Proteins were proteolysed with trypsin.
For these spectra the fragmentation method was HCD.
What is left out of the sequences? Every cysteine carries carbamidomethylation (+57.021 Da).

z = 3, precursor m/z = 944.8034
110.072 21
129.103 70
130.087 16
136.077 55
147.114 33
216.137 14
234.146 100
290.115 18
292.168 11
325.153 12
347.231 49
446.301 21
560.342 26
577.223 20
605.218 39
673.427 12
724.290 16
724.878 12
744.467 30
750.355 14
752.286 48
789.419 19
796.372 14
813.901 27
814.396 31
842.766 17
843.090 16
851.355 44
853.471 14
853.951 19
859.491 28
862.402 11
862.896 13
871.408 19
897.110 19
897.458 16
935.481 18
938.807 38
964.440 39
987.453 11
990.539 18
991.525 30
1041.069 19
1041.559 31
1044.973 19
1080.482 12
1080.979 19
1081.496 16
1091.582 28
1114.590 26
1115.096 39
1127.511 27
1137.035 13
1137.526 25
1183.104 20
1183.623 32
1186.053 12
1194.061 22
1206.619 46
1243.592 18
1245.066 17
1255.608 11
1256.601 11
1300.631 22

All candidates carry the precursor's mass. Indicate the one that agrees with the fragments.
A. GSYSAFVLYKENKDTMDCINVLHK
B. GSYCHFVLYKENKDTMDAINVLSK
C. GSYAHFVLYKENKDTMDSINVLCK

B, i.e. GSYCHFVLYKENKDTMDAINVLSK.

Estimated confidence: high
Marked peaks: 110.072 immonium H, 129.103 y1-H2O, 130.087 y1-NH3, 136.077 immonium Y, 147.114 y1, 216.137 y2-H2O, 234.146 y2, 290.115 b3-H2O, 292.168 internal YK, 347.231 y3, 446.301 y4, 560.342 y5, 577.223 a5, 605.218 b5, 673.427 y6, 724.290 a6, 724.878 y13++, 744.467 y7, 752.286 b6, 813.901 b13++, 814.396 b13++ iso1, 851.355 b7, 859.491 y8, 862.402 b14-H2O++, 862.896 b14-NH3++, 871.408 b14++, 938.807 prec-H2O+++, 964.440 b8, 987.453 b16++, 990.539 y9, 991.525 y17++, 1041.069 y18++, 1044.973 b17++, 1080.482 b18++, 1080.979 b18++ iso1, 1091.582 y10, 1114.590 y19++, 1115.096 y19++ iso1, 1127.511 b9, 1137.035 b19++, 1183.104 y20++, 1194.061 b20++, 1206.619 y11, 1243.592 b21++, 1255.608 b10, 1256.601 b10 iso1